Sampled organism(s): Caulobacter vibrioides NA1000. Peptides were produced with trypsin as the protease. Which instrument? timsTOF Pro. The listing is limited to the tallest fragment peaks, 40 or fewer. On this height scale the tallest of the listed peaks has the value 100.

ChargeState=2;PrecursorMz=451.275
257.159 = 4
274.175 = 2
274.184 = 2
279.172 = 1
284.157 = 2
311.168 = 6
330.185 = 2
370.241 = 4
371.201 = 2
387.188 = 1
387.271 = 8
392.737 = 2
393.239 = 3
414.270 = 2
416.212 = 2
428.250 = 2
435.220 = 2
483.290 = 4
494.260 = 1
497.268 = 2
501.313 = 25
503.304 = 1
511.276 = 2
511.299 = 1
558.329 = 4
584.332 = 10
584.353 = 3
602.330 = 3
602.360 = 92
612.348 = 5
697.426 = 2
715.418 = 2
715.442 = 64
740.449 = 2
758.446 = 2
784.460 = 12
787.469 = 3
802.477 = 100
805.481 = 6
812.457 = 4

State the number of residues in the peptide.
Residues: 8.

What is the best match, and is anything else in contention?
1. VSLTNIVR (near certain, 99%)

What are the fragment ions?
y2-NH3 257.16
y2 274.18
y3-NH3 370.24
y3 387.27
y7-H2O^2 392.74
internal SLTN 416.21
internal TNIV 428.25
b5-H2O 497.27
y4 501.31
y5-H2O 584.35
y5 602.36
y6-H2O 697.43
y6 715.44
y7-H2O 784.46
y7 802.48